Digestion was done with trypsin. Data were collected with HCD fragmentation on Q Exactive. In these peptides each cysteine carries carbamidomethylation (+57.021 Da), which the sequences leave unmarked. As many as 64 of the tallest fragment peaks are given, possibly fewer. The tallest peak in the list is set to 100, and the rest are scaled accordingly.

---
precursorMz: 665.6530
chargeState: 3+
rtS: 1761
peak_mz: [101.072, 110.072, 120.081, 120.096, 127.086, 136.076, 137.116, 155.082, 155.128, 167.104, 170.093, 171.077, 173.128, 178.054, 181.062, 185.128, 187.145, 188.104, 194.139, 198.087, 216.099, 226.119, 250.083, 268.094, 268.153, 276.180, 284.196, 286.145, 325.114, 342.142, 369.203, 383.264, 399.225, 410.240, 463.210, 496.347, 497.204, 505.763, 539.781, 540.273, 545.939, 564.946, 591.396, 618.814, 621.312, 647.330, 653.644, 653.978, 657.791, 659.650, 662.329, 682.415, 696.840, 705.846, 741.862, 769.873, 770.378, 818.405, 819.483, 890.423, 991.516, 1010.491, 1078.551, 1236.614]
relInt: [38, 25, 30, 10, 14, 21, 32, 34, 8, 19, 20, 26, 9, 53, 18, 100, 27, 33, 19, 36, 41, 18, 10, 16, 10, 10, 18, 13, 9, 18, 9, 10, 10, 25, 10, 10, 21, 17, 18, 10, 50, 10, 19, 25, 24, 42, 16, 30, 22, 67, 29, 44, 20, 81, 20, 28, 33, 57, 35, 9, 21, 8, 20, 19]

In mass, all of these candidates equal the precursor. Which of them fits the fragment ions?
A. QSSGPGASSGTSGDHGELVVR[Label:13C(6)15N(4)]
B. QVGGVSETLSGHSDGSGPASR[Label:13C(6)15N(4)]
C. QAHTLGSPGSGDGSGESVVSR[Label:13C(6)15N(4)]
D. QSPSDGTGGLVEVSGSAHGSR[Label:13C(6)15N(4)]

A: QSSGPGASSGTSGDHGELVVR[Label:13C(6)15N(4)]. Matched b and y ions by option: 18 for A, 1 for B, 1 for C and 3 for D.

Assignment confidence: almost certain, 99%
Peak annotations: 101.072: a1 | 110.072: immonium H | 127.086: internal-GP-CO | 155.082: internal-GP | 185.128: y1 | 188.104: a2 | 198.087: b2-H2O | 216.099: b2 | 226.119: internal-PGA | 284.196: y2 | 342.142: b4-H2O | 383.264: y3 | 399.225: internal-GELV | 410.240: y7^2 | 496.347: y4 | 497.204: b6-NH3 | 539.781: y10^2 | 564.946: y18^3 | 618.814: y12^2 | 659.650: precursor-H2O^3 | 662.329: y13^2 | 682.415: y6 | 696.840: y14-H2O^2 | 705.846: y14^2 | 769.873: y16^2 | 770.378: y16^2+i | 818.405: y17^2 | 819.483: y7 | 890.423: y19^2 | 991.516: y9 | 1078.551: y10 | 1236.614: y12